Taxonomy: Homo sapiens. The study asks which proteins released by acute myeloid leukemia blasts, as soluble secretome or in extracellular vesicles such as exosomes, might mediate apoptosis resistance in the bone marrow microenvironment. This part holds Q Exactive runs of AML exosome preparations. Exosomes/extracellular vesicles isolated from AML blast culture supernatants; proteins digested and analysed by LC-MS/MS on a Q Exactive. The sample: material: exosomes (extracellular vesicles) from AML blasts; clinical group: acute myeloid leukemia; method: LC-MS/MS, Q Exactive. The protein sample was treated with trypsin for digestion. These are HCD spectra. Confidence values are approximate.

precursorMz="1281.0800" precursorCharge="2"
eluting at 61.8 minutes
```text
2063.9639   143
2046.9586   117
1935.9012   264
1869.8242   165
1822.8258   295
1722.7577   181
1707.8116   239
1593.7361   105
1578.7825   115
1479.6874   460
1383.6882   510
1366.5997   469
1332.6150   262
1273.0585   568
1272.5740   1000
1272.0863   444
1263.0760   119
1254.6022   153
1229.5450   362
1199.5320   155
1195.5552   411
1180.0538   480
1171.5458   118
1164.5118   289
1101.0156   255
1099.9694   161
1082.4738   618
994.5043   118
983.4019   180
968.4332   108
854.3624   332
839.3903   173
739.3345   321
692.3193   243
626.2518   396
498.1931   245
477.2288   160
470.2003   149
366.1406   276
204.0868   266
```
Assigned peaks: 1272.5740 p-17^2+ | 1082.4738 b10 | 1180.0538 y20^2+ | 1366.5997 y11 | 1479.6874 b13 | 1272.0863 p-18^2+ | 1195.5552 b11 | 626.2518 b6 | 1229.5450 y10 | 854.3624 b8 | 739.3345 b7 | 1822.8258 y15 | 1164.5118 b20^2+ | 1935.9012 y16 | 1332.6150 b12 | 1101.0156 y18^2+ | 498.1931 b5 | 692.3193 y6 | 1707.8116 y14 | 1722.7577 b15 | 983.4019 b9 | 839.3903 y7 | 1869.8242 b16 | 477.2288 y4 | 470.2003 a5 | 2063.9639 y17 | 1171.5458 y20-17^2+ | 2046.9586 y17-17 | 968.4332 y8 | 1593.7361 b14
Proposed peptide: SDSAHQIDEVLHFNEFSQNESK
Certainty: secure
Alternatives: nothing close
Chemical formula: C109H161N31O41 | Monoisotopic mass: 2560.1466 Da | From protein: Serpin B12 (SERPINB12, Q96P63) | Position in protein: 48-69 | Measured neutral mass: 2560.145 Da | Order taken from the database: S1-D2, S3-A4, S17-Q18, N19-E20, S21-K22